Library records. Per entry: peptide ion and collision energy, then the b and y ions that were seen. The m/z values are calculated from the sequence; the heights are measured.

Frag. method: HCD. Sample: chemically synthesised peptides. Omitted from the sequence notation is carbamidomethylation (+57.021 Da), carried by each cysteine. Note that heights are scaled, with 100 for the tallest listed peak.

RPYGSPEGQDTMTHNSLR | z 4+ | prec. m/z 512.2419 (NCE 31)
```
175.12	10 [y1]
254.16	8 [b2]
281.14	4 [b5++]
288.20	4 [y2]
313.67	7 [y5++]
329.67	6 [b6++]
364.20	9 [y6++]
375.24	7 [y3]
394.19	5 [b7++]
417.22	6 [b3]
422.70	2 [b8++]
429.72	7 [y7++]
474.25	19 [b4]
480.24	17 [y8++]
489.28	17 [y4]
495.90	32 [y13+++]
537.75	27 [y9++]
561.28	100 [b5]
601.78	6 [y10++]
626.34	21 [y5]
630.29	51 [y11++]
694.81	14 [y12++]
727.38	26 [y6]
743.34	10 [y13++]
787.37	12 [b7]
844.39	5 [b8]
858.43	11 [y7]
959.47	8 [y8]
1074.50	9 [y9]
```

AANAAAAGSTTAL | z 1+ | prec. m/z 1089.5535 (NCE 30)
```
257.12	51 [b3]
328.16	80 [b4]
399.20	78 [b5]
470.24	100 [b6]
541.27	34 [b7]
598.29	47 [b8]
685.33	25 [b9]
```

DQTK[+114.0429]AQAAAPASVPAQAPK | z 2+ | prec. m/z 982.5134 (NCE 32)
```
147.11	2 [y1]
244.09	9 [b2]
244.17	16 [y2]
315.20	9 [y3]
345.14	5 [b3]
443.26	4 [y4]
587.28	4 [b4]
611.35	100 [y6]
658.32	7 [b5]
710.42	7 [y7]
786.37	5 [b6]
797.45	9 [y8]
857.41	5 [b7]
868.49	4 [y9]
928.45	8 [b8]
965.54	77 [y10]
999.49	11 [b9]
1036.58	34 [y11]
1107.62	30 [y12]
1178.65	27 [y13]
1306.71	16 [y14]
1353.68	3 [b13]
1377.75	19 [y15]
```

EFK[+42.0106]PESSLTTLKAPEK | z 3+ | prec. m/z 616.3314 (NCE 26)
```
147.11	1 [y1]
373.21	4 [y3]
444.25	4 [y4]
447.22	7 [b3]
572.34	2 [y5]
587.84	4 [y11++]
652.36	3 [y12++]
685.42	2 [y6]
700.89	100 [y13++]
785.94	7 [y14++]
887.52	4 [y8]
1174.67	3 [y11]
```

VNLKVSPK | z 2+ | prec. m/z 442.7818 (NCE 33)
```
147.11	48 [y1]
214.12	100 [b2]
244.17	93 [y2]
279.68	3 [y5++]
327.20	12 [b3]
331.20	72 [y3]
336.23	15 [y6++]
393.25	65 [y7++]
430.27	56 [y4]
455.30	24 [b4]
554.37	13 [b5]
558.36	84 [y5]
641.40	22 [b6]
671.45	96 [y6]
738.45	4 [b7]
785.49	66 [y7]
```

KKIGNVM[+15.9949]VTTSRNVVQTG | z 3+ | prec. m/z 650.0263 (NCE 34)
```
129.10	100 [b2++]
177.09	70 [y2]
257.20	15 [b2]
305.15	9 [y3]
320.71	3 [b6++]
370.28	14 [b3]
394.23	10 [b7++]
443.76	7 [b8++]
494.29	11 [b9++]
541.35	6 [b5]
640.41	14 [b6]
666.38	8 [b12++]
723.40	43 [b13++]
772.93	61 [b14++]
773.43	45 [y7]
787.45	6 [b7]
822.47	62 [b15++]
860.46	8 [y8]
886.50	43 [b16++]
961.51	12 [y9]
1062.55	13 [y10]
1161.62	6 [y11]
```

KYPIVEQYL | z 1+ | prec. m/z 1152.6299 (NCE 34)
```
132.10	19 [y1]
292.17	53 [b2]
295.17	39 [y2]
389.22	16 [b3]
423.22	26 [y3]
502.30	45 [b4]
552.27	10 [y4]
601.37	58 [b5]
651.33	8 [y5]
858.47	44 [b7]
861.47	100 [y7]
1021.54	30 [b8]
1024.54	10 [y8]
```

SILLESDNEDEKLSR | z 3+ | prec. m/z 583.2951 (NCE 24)
```
201.12	42 [b2]
262.15	2 [y2]
314.21	26 [b3]
375.24	2 [y3]
427.29	4 [b4]
495.75	3 [y8++]
503.33	1 [y4]
553.26	5 [y9++]
596.78	32 [y10++]
632.37	2 [y5]
661.30	78 [y11++]
717.84	73 [y12++]
747.40	1 [y6]
774.38	100 [y13++]
990.49	1 [y8]
1192.54	2 [y10]
```